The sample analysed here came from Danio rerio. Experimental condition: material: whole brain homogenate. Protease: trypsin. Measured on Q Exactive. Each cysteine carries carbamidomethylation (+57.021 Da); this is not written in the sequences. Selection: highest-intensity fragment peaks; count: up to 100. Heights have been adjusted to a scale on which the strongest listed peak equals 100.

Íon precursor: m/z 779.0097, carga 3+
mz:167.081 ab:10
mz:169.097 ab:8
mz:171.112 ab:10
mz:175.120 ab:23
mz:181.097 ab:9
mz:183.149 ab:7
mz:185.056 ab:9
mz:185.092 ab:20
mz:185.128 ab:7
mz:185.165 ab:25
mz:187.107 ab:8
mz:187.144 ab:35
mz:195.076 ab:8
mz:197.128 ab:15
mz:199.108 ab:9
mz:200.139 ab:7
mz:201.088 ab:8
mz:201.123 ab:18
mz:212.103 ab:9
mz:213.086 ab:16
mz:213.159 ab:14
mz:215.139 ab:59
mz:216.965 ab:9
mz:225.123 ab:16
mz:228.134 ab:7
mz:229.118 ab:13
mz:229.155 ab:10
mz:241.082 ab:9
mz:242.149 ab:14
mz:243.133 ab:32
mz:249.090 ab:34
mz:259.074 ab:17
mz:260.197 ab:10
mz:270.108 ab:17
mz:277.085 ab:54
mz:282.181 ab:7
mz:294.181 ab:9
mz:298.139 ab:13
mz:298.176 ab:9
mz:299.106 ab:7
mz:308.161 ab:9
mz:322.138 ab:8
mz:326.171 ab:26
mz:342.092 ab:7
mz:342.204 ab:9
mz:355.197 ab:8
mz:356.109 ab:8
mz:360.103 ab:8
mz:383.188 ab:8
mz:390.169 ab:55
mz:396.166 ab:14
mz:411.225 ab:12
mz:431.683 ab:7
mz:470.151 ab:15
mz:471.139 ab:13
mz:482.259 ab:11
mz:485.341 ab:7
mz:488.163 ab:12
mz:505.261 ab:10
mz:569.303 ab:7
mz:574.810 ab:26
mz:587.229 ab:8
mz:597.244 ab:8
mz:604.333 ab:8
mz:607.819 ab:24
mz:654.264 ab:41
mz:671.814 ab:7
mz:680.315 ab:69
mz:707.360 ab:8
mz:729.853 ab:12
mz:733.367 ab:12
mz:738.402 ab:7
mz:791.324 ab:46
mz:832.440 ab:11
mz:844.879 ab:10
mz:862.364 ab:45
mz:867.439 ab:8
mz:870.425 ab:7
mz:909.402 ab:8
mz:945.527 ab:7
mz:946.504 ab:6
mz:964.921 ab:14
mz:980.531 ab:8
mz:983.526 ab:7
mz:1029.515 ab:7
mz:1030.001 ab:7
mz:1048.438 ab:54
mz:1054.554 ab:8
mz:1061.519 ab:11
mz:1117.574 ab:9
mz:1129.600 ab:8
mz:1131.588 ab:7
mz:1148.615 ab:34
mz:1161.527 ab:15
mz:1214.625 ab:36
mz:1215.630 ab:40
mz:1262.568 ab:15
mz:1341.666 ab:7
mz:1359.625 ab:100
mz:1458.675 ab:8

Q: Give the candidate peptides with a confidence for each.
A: M[+15.9949]EIQEDDVPTLWAHGFCDR [confident, 99%]

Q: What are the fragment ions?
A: 175.120 = y1; 213.086 = b2-CH4SO; 249.090 = a2; 259.074 = b2-H2O; 277.085 = b2; 298.176 = int VPT; 326.171 = b3-CH4SO; 342.092 = int EDD-H2O; 360.103 = int EDD; 390.169 = b3; 396.166 = y6(2+); 431.683 = y7(2+); 488.163 = int QEDD; 597.244 = y4; 654.264 = y5; 680.315 = y11(2+); 729.853 = y12(2+); 791.324 = y6; 844.879 = y14(2+); 862.364 = y7; 909.402 = y15(2+); 964.921 = y16-NH3(2+); 1048.438 = y8; 1161.527 = y9; 1262.568 = y10; 1359.625 = y11; 1458.675 = y12

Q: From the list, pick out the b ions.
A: b2 and b3.

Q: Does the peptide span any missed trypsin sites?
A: Count: 0.